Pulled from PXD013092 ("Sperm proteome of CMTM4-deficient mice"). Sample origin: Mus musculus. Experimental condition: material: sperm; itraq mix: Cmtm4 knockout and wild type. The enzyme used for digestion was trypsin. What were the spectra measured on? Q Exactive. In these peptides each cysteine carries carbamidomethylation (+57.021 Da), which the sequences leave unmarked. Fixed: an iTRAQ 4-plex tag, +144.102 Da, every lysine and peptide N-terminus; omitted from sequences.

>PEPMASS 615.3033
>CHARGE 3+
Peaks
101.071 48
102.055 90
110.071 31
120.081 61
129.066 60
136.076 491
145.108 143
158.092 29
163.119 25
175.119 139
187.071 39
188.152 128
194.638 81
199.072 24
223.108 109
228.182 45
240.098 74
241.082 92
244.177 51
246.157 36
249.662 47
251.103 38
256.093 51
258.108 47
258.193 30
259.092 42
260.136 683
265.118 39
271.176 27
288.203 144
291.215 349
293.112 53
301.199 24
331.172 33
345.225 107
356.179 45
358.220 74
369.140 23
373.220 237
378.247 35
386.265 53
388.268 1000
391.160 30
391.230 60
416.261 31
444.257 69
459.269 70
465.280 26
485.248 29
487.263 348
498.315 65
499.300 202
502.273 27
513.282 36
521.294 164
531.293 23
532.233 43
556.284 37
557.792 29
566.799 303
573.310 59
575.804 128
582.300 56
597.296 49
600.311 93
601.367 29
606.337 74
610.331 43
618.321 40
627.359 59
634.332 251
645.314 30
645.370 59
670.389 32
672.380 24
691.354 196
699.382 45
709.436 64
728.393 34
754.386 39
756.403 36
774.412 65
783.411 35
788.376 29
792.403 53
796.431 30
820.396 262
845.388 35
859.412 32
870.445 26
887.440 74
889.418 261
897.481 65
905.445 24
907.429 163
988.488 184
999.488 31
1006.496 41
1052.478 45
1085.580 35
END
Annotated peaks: 291.215 y1 +K | 388.268 y2 +P | 194.638 y2^2 | 645.370 y4 +EQ | 774.412 y5 +E | 244.177 b1 +V | 358.220 b2 +N | 487.263 b3 +E | 634.332 b4 +F | 691.354 b5 +G | 820.396 b6 +E | 907.429 b7 +S | 498.315 y3-H2O | 499.300 y3-NH3 | 627.359 y4-H2O | 756.403 y5-H2O | 1006.496 y7-H2O | 889.418 b7-H2O | 1052.478 b8-H2O | 459.269 a3 | 606.337 a4 | 792.403 a6 | 187.071 int. GE | 223.108 int. SY-CO | 240.098 int. EQ-H2O | 241.082 int. EE-H2O | 251.103 int. SY | 258.108 int. EQ | 259.092 int. EE | 265.118 int. YE-CO | 293.112 int. YE | 391.160 int. NEF | 101.071 immonium Q | 102.055 immonium E | 120.081 immonium F | 136.076 immonium Y | 145.108 intact tag
Interpretation: VNEFGESYEEQPK
Chance of being right: 99%
Modifications: only the fixed ones; Molecular formula: C76[13C]6H122N18[15N]2O28; Monoisotopic mass: 1842.8879 Da; Precursor error: +0.1 ppm; Matched intensity: 55%; Backbone bonds with an ion: 11 of 12; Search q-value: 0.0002; Stretches of unproven order: E10-Q11